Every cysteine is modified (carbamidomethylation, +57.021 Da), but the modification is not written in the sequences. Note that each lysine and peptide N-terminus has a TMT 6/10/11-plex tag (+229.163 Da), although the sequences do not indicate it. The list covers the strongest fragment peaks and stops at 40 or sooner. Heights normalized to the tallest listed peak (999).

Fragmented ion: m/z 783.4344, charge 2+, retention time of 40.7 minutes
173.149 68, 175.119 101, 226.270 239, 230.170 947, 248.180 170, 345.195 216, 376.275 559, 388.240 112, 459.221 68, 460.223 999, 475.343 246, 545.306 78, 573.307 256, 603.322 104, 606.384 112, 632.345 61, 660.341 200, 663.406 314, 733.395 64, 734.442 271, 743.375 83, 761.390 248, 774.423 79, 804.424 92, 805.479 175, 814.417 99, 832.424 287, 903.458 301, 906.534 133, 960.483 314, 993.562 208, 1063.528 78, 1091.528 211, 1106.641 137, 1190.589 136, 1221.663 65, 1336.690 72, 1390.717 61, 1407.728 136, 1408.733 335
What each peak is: y1 at 376.275 | y2 at 475.343 | y3 at 606.384 | y4 at 663.406 | y5 at 734.442 | y6 at 805.479 | y7 at 906.534 | y8 at 993.562 | y9 at 1106.641 | y10 at 1221.663 | b1 at 345.195 | b2 at 460.223 | b3 at 573.307 | b4 at 660.341 | b5 at 761.390 | b6 at 832.424 | b7 at 903.458 | b8 at 960.483 | b9 at 1091.528 | b10 at 1190.589 | b5-H2O at 743.375 | b6-H2O at 814.417 | a4 at 632.345 | a5 at 733.395 | a6 at 804.424 | a9 at 1063.528 | parent-H2O²⁺ at 774.423 | intact tag at 230.170
Matches:
- DDISTAAGMVK [0.99]
PTMs: only the fixed ones
Formula: C61[13C]8H118N14[15N]2O22S
Monoisotopic mass: 1564.8536 Da
Precursor mass error: +0.4 ppm
Share of listed intensity explained: 82%
Bond coverage: 10 of 10
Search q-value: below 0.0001
Source protein: Cyclic GMP-AMP synthase (CGAS, Q8N884)
Location: 177-187
Species: Homo sapiens
Observed mass: 1564.854 Da
Residues whose order the peaks leave open: none

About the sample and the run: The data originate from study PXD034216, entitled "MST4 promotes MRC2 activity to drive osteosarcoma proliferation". Taxonomy: Homo sapiens. Sample details: strain: SaOS-2; material: osteosarcoma cells; tmt mix: MST4 overexpression and empty vector control, three replicates each. Cleaved with trypsin. Instrument: Orbitrap Fusion, HCD.